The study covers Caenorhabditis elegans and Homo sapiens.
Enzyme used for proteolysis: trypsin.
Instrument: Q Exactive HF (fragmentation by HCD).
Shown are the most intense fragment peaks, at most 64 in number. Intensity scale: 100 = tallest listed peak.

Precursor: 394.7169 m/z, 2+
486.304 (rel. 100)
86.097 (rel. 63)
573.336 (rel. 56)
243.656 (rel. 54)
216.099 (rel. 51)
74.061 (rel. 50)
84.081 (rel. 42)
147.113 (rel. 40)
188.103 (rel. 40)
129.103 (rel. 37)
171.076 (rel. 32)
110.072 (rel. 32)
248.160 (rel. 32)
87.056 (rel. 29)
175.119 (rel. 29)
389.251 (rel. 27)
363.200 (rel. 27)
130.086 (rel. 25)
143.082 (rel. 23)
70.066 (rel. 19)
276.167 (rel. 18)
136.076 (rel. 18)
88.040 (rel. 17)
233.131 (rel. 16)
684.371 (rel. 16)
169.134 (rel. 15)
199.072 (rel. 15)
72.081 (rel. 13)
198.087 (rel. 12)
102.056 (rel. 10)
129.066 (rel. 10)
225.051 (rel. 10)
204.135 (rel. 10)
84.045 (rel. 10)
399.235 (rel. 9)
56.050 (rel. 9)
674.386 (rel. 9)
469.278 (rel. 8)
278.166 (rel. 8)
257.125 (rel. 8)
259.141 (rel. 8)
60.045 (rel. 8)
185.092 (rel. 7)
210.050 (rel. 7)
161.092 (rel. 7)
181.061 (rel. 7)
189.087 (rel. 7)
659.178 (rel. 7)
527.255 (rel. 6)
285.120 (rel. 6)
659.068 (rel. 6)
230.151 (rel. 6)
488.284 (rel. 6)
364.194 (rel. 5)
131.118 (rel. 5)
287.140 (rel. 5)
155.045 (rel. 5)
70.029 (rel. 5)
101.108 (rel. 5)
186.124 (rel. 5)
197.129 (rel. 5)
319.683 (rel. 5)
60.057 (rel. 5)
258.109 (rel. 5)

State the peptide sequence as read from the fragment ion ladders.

A precursor at m/z 394.7169 with charge 2+ means a neutral mass of 787.419 Da.

Take water plus a proton (19.018) as the start and read the y series from the C-terminus:
y1 175.119: +156.101 = R
y2 276.167: +101.048 = T
y3 389.251: +113.084 = L/I
y4 486.304: +97.053 = P
y5 573.336: +87.032 = S
y6 674.386: +101.050 = T
Between the last y ion and the whole peptide (MH+): 114.04 = N

Answer: the peptide is NTSPLTR, with calculated mass 787.419 Da. The mass differences alone cannot distinguish L from I.

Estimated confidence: very strong
Peak annotations:
  175.119 y1
  276.167 y2
  389.251 y3
  486.304 y4
  243.656 y4 2+
  573.336 y5
  674.386 y6
  216.099 b2
  259.141 y2-NH3
  469.278 y4-NH3
  278.166 y5-H2O 2+
  198.087 b2-H2O
  199.072 b2-NH3
  285.120 b3-H2O
  87.056 a1
  188.103 a2
  161.092 int(TS-CO)
  171.076 int(TS-H2O)
  185.092 int(SP)
  189.087 int(TS)
  60.045 imm(S)
  70.066 imm(P)
  74.061 imm(T)
  86.097 imm(L/I)